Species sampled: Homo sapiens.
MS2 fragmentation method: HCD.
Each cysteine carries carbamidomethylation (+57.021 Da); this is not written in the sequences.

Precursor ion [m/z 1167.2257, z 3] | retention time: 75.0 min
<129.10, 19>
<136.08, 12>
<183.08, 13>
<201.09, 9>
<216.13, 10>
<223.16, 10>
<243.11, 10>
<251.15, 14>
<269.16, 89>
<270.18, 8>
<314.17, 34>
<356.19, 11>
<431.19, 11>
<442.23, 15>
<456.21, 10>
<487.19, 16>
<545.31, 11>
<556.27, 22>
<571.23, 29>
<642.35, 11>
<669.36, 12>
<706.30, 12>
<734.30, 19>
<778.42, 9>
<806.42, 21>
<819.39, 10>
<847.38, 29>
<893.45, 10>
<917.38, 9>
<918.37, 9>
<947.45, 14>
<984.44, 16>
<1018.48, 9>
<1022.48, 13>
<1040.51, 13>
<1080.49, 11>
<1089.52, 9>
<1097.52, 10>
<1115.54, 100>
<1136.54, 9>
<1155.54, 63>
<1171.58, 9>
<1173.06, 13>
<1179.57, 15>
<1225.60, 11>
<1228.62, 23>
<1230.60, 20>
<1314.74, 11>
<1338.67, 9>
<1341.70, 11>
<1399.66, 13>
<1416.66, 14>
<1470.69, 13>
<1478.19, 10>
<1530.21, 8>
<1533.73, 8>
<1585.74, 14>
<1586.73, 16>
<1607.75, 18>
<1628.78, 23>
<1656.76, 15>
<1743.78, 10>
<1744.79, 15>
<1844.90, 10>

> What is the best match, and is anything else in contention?
#1 (ac)-SAIQNLHSFDPFADASKGDDLLPAGTEDYIHI, very strong, 99%

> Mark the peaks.
Imm-Y (136.08); b2-18 (183.08); b2 (201.09); SK internal (216.13); QN internal (243.11); y2-18 (251.15); y2 (269.16); b3 (314.17); IQN internal (356.19); DPFA internal (431.19); b4 (442.23); PAGTE internal (456.21); HSFD internal (487.19); y4 (545.31); b5 (556.27); PAGTED internal (571.23); b6 (669.36); a7 (778.42); b7 (806.42); b8 (893.45); y8 (947.45); y9 (1018.48); b19^2+ (1022.48); b9 (1040.51); y10-18 (1097.52); y10 (1115.54); b21^2+ (1136.54); b10 (1155.54); y22^2+ (1173.06); y11 (1228.62); y12 (1341.70); b12 (1399.66); b13 (1470.69); b28^2+ (1478.19); b14 (1585.74); b14 iso1 (1586.73); b30-17^2+ (1607.75); y15 (1628.78); b15 (1656.76); b16 (1743.78); b16 iso1 (1744.79)